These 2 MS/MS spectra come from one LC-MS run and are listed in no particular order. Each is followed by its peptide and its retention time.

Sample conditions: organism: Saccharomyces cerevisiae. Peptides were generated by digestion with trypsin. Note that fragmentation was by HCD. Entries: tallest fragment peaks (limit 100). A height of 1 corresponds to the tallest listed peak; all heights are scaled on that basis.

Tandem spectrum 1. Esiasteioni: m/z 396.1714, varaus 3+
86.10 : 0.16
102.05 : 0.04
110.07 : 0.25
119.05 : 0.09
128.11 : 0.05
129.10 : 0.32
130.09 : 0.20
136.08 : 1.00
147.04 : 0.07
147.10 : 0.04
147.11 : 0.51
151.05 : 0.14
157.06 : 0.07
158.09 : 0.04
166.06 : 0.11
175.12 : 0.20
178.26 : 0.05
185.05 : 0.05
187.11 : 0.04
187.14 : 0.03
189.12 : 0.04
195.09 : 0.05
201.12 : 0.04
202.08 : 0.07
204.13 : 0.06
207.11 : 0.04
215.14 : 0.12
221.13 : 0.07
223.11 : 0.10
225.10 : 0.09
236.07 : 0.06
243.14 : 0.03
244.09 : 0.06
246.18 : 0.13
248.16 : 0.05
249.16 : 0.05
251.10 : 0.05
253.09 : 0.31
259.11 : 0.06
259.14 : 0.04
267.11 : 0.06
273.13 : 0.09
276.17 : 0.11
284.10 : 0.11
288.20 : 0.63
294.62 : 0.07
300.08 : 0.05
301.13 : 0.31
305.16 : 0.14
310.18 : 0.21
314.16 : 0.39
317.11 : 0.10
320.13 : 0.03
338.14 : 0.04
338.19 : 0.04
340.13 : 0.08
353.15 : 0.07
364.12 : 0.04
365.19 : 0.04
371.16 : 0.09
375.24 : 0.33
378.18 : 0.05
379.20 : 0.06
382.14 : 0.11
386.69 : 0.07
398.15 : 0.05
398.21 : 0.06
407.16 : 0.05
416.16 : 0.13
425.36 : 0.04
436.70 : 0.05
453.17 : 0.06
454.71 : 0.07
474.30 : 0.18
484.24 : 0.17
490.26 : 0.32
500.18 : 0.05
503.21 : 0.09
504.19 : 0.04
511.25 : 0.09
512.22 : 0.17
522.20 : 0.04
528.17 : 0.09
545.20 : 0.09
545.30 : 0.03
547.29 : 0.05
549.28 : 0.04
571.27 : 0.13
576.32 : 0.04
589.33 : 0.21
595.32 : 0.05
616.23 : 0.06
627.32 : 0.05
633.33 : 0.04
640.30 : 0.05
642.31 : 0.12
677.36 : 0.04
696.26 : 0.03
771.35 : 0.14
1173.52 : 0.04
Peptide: YDHEASSSYK (firm, 99%)
Peak identities:
immonium E	102.05
immonium H	110.07
y1-18	129.10
y1-17	130.09
immonium Y	136.08
y1	147.11
a2	251.10
y2	310.18
int(DHE-18)	364.12
y3-18	379.20
int(DHE)	382.14
b3-18	398.15
b3	416.16
int(DHEA)	453.17
y8^2	454.71
y4	484.24
y9-18^2	503.21
y9^2	512.22
b4	545.20
y5	571.27
b5	616.23
y6	642.31
y7	771.35
Eluted at 39.4 min

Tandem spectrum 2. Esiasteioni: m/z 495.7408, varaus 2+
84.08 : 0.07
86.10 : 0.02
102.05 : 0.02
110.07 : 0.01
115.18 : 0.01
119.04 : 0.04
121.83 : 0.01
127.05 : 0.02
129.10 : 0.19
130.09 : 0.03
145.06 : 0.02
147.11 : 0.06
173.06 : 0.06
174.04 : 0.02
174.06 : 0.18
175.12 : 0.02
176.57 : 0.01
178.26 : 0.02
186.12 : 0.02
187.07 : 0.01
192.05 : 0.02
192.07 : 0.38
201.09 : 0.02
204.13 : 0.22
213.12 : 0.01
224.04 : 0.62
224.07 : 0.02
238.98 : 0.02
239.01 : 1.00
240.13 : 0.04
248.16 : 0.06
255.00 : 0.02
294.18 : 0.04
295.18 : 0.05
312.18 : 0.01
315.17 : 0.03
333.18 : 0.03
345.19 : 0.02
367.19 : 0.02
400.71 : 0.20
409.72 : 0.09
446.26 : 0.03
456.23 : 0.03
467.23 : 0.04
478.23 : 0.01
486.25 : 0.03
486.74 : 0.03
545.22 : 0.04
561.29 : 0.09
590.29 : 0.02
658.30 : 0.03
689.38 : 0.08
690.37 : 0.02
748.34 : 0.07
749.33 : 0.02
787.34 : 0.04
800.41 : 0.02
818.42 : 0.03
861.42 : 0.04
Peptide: GDEKDLEGK (firm, 99%)
Peak identities:
immonium K-17	84.08
immonium L/I	86.10
immonium E	102.05
y1-18	129.10
y1-17	130.09
a2	145.06
y1	147.11
b2	173.06
y2-18	186.12
y2	204.13
y3-18	315.17
y3	333.18
y6^2	345.19
y7-18^2	400.71
y7^2	409.72
y4	446.26
y8^2	467.23
int(EKDL)	486.25
parent-18^2	486.74
b5	545.22
y5	561.29
b6	658.30
y6	689.38
b7	787.34
y7-18	800.41
y7	818.42
Eluted at 37.5 min